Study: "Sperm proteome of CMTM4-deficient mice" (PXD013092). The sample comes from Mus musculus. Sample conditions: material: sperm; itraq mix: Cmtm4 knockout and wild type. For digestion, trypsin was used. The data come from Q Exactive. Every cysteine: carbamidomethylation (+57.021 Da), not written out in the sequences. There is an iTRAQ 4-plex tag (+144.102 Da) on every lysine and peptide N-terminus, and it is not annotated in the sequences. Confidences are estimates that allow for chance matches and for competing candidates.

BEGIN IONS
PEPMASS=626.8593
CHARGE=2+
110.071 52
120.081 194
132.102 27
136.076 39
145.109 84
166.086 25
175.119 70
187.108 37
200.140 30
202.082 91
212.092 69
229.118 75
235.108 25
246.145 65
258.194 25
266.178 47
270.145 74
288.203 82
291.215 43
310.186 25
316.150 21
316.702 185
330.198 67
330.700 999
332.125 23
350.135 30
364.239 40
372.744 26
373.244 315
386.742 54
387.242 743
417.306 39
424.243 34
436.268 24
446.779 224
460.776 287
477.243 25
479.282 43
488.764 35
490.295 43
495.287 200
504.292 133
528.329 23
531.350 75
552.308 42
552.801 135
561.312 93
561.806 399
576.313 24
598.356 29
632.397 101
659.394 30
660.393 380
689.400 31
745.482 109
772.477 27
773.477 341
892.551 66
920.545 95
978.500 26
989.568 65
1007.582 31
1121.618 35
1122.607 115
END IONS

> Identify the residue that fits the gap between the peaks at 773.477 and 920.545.
A gap of 147.068 fits phenylalanine (F), residue mass 147.068.

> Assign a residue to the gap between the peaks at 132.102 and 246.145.
Spacing 114.043 -> asparagine (N), residue mass 114.043.

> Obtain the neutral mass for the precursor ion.
It comes to 1251.704 Da, via (m/z − 1.00728) × 2.

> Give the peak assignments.
132.102: y1 +L, 246.145: y2 +N, 417.306: b1 +K, 531.350: b2 +N, 660.393: b3 +E, 773.477: b4 +L, 387.242: b4 2+, 920.545: b5 +F, 460.776: b5 2+, 1007.582: b6 +S, 504.292: b6 2+, 1121.618: b7 +N, 561.312: b7 2+, 229.118: y2-NH3, 316.150: y3-NH3, 989.568: b6-H2O, 495.287: b6-H2O 2+, 552.308: b7-H2O 2+, 552.801: b7-NH3 2+, 632.397: a3, 745.482: a4, 892.551: a5, 202.082: internal SN, 235.108: internal FS, 120.081: F immonium, 145.109: whole tag

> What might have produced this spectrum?
KNELFSNL (confident, 99%)

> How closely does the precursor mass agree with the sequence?
Error -2.1 ppm vs. calculated m/z 626.8606.

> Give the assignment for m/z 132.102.
The peak at m/z 132.102 is assigned to y1, which represents the last residue (L), charge 1+.

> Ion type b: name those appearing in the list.
b1, b2, b3, b4, b5, b6 and b7.